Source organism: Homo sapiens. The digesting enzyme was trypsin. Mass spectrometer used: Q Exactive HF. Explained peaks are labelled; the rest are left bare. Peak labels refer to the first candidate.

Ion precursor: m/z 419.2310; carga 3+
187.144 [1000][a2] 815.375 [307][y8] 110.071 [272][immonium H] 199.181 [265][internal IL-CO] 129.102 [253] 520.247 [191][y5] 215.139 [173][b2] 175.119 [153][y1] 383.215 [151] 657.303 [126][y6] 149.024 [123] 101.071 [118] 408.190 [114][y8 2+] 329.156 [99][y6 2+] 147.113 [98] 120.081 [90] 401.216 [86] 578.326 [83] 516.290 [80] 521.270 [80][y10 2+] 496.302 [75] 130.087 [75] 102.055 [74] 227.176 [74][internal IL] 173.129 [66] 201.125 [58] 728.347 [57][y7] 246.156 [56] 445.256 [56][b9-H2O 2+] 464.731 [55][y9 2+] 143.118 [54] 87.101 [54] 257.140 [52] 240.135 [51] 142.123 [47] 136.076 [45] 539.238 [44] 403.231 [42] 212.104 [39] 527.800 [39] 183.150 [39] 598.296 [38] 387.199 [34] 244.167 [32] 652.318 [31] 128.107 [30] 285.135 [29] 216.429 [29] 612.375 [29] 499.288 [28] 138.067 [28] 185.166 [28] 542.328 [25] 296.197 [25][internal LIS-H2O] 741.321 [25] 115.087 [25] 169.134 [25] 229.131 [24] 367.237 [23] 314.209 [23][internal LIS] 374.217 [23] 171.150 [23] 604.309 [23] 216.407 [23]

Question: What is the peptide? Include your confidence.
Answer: TILISAHGNSSR, 0.99